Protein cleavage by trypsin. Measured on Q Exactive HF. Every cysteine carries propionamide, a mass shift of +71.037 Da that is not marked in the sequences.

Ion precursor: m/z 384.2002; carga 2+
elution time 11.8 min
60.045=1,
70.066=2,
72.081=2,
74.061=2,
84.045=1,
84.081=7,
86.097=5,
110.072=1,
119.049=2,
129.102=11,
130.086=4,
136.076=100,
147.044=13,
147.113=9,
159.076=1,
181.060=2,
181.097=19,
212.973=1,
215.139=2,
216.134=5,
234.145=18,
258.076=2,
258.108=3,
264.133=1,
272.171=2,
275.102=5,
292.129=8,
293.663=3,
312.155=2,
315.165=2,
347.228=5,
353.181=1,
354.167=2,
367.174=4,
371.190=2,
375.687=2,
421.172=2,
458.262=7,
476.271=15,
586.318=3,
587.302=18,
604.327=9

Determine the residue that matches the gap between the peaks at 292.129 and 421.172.
That is a gap of 129.043, so it matches glutamate (E) (residue mass 129.043).

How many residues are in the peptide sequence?
Peptide length = 7 residues.

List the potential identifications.
#1 YAGEISK: 98%

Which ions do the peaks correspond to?
60.045 → immonium S
84.045 → immonium E-H2O
84.081 → immonium K-NH3
86.097 → immonium L/I
129.102 → y1-H2O
130.086 → y1-NH3
136.076 → immonium Y
147.113 → y1
216.134 → y2-H2O
234.145 → y2
258.108 → internal AGE
264.133 → a3
292.129 → b3
293.663 → y6-H2O^2
347.228 → y3
371.190 → internal AGEI
375.687 → precursor-NH3^2
421.172 → b4
458.262 → y4-H2O
476.271 → y4
586.318 → y6-H2O
587.302 → y6-NH3
604.327 → y6

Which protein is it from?
NAD-capped RNA hydrolase NUDT12 (NUDT12, Q29RH3), residues 194 to 200.